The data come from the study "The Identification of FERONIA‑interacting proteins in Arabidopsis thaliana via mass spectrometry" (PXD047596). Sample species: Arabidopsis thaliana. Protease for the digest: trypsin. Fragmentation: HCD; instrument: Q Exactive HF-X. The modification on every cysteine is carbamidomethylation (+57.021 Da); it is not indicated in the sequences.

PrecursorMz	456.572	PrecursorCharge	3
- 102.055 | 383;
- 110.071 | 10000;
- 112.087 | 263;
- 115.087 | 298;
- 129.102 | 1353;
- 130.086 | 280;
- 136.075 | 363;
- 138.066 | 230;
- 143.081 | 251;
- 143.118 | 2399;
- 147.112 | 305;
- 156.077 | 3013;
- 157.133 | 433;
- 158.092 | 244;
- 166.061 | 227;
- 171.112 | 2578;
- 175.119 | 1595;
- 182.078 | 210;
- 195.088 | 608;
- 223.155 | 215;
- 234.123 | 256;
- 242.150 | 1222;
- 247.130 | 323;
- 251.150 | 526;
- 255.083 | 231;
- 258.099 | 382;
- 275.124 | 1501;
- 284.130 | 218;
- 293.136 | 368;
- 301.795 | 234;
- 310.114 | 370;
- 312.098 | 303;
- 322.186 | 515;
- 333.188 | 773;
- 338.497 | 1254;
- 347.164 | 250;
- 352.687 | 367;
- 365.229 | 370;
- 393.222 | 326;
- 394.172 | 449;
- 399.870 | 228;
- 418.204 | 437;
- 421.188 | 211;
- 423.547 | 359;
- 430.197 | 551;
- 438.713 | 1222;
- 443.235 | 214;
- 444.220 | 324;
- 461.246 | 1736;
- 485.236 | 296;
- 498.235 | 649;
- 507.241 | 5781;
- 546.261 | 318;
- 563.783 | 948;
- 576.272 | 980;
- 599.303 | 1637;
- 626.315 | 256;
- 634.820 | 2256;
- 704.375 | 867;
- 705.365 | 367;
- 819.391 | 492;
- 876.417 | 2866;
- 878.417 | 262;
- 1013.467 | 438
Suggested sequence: VAALHGDKDQASR
Estimated confidence: confident
Other candidates: -
PTMs: none; Molecular formula: C56H94N20O20; Theoretical neutral mass: 1366.6953 Da; Matched intensity: 73%; Observed mass: 1366.694 Da; Residues whose order the peaks leave open: A11-S12
Annotation:
* 110.071 = immonium H
* 112.087 = immonium R-NH3
* 115.087 = int(AA-CO)
* 143.081 = int(AA)
* 143.118 = a(2)
* 158.092 = y(1)-NH3
* 171.112 = b(2)
* 175.119 = y(1)
* 195.088 = int(HG)
* 223.155 = int(LH-CO)
* 242.150 = b(3)
* 251.150 = int(LH)
* 310.114 = int(HGD)
* 322.186 = int(ALH)
* 333.188 = y(3)
* 352.687 = y(6)++
* 393.222 = int(AALH)
* 399.870 = y(11)+++
* 423.547 = y(12)+++
* 430.197 = y(8)-NH3++
* 438.713 = y(8)++
* 443.235 = y(4)-H2O
* 444.220 = y(4)-NH3
* 461.246 = y(4)
* 498.235 = y(9)-H2O++
* 507.241 = y(9)++
* 563.783 = y(10)++
* 576.272 = y(5)
* 599.303 = y(11)++
* 634.820 = y(12)++
* 819.391 = y(7)
* 876.417 = y(8)
* 1013.467 = y(9)